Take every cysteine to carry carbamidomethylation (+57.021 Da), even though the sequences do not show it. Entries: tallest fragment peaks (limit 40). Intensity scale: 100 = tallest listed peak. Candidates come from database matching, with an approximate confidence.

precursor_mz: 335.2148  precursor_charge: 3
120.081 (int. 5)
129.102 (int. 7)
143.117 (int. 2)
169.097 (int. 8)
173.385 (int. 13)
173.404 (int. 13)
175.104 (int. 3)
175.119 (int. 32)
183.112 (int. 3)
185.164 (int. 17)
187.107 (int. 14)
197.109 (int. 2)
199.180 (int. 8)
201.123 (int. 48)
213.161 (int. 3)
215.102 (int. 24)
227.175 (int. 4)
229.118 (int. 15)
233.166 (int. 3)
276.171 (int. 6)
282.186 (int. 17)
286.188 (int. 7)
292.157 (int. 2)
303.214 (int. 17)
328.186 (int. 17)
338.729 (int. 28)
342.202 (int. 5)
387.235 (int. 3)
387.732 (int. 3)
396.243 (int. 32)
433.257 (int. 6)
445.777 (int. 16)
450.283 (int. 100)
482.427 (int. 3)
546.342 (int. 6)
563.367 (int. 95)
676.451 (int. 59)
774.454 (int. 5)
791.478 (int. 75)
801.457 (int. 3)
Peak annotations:
ion	m/z
immonium F	120.081
y1+	175.119
a2+	185.164
int. VD-CO	187.107
int. LL-CO	199.180
int. DL-CO	201.123
b2+	213.161
int. VD	215.102
int. LL	227.175
int. DL	229.118
int. FK	276.171
y4++	282.186
y2-NH3+	286.188
y2+	303.214
b3+	328.186
y5++	338.729
int. DLL	342.202
y6-H2O++	387.235
y6-NH3++	387.732
y6++	396.243
y3-NH3+	433.257
y7++	445.777
y3+	450.283
y4-NH3+	546.342
y4+	563.367
y5+	676.451
y6-NH3+	774.454
y6+	791.478
Suggested sequence: IVDLLFKR (99%)
Calculated monoisotopic mass: 1002.6226 Da
Backbone bonds with an ion: 7 of 7
Protein match: ATP-dependent Clp protease ATP-binding subunit ClpC1 (clpC1, A0A0D8FUM5)
Protein's organism: Ferrimicrobium acidiphilum
Neutral mass: 1002.623 Da
Stretches of unproven order: none

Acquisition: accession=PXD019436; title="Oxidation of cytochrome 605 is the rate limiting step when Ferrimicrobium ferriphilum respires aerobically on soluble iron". Sample: Ferrimicrobium acidiphilum DSM 19497. Conditions of this sample: run type: fraction series; strain: DSM 19497; material: cells; fraction: basic reverse phase fraction 07. Cleavage enzyme: trypsin. Spectra were recorded on Orbitrap Fusion using HCD fragmentation.